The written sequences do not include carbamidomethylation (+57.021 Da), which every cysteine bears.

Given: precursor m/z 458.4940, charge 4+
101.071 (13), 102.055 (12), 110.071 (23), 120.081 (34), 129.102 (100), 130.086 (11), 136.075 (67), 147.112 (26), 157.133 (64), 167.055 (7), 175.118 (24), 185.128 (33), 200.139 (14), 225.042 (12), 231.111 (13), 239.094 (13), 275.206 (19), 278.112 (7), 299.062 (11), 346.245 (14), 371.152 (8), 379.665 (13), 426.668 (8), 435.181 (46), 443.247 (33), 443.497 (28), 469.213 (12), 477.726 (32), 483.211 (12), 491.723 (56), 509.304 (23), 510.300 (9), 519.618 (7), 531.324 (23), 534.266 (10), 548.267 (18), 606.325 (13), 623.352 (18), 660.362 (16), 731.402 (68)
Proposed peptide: CKAEHDQLLLNYAKK, near certain
Molecular formula: C80H131N23O24S
Monoisotopic mass: 1829.9458 Da
Precursor error: +0.6 ppm
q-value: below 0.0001
Protein match: Lamin-B1 (LMNB1, P20700)
Residues: 110-124
Organism: Homo sapiens
Neutral mass: 1829.947 Da
Order not shown by the fragments: C1-D6
Assignments: 147.112 = y1, 275.206 = y2, 346.245 = y3, 509.304 = y4, 623.352 = y5, 371.152 = b6++, 435.181 = b7++, 491.723 = b8++, 548.267 = b9++, 129.102 = y1-H2O, 130.086 = y1-NH3, 606.325 = y5-NH3, 426.668 = b7-NH3++, 483.211 = b8-NH3++, 101.071 = imm. Q, 102.055 = imm. E, 110.071 = imm. H, 136.075 = imm. Y

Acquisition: The origin of the sample is Homo sapiens. Sample details: treatment: untreated. Enzyme used for proteolysis: trypsin. Setup: Orbitrap Exploris 240, HCD.